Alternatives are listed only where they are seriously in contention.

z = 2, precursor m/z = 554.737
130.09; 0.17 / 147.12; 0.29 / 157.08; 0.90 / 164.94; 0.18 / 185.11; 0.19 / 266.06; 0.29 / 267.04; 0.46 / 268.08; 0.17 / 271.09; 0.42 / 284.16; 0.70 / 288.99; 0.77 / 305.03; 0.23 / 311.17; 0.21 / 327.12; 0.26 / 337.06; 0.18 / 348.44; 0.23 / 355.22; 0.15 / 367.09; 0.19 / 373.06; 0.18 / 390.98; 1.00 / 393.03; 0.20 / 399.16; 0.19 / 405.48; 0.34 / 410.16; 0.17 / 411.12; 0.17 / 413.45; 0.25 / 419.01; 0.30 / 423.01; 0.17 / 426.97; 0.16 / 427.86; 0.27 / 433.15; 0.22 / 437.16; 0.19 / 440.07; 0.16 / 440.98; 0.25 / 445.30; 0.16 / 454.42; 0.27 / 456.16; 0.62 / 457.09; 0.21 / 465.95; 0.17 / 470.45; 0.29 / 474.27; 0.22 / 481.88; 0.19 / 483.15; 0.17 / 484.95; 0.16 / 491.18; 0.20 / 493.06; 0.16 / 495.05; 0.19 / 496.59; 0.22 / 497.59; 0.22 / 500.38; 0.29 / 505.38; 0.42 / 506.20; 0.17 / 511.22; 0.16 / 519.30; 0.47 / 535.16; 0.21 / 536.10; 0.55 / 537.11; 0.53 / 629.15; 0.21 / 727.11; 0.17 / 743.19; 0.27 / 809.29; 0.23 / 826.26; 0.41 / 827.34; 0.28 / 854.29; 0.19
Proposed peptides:
#1 ALT[+79.9663]NETDHK | 99%
Modified residues: phosphorylation on T3 | Matched intensity: 29% | Cleavages seen: 8 of 8 | Protein: Kinesin-like protein KIF13A (Kif13a, Q9EQW7) | Protein positions: 1715-1723 | Organism: Mus musculus | Precursor neutral mass: 1107.459 Da | Order not fixed by the main ion series: none
Fragment ions:
- y_1-17, 130.09
- y_1, 147.12
- a_2, 157.08
- b_2, 185.11
- y_2-18, 266.06
- y_2, 284.16
- y_3, 399.16
- y_4, 500.38
- precursor-98^2+, 505.38
- b_5-98, 511.22
- y_8^2+, 519.30
- y_5, 629.15
- y_6, 743.19
- y_7-98, 826.26
- y_7-98 isotope, 827.34

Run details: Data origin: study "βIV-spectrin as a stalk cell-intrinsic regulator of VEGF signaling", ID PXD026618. The analysed material came from Mus musculus. Conditions of this sample: material: endothelial cells; extract: phosphopeptide enrichment, Fe-NTA. Which instrument? Orbitrap Fusion Lumos. Expect fragment mass errors of up to 0.5 m/z.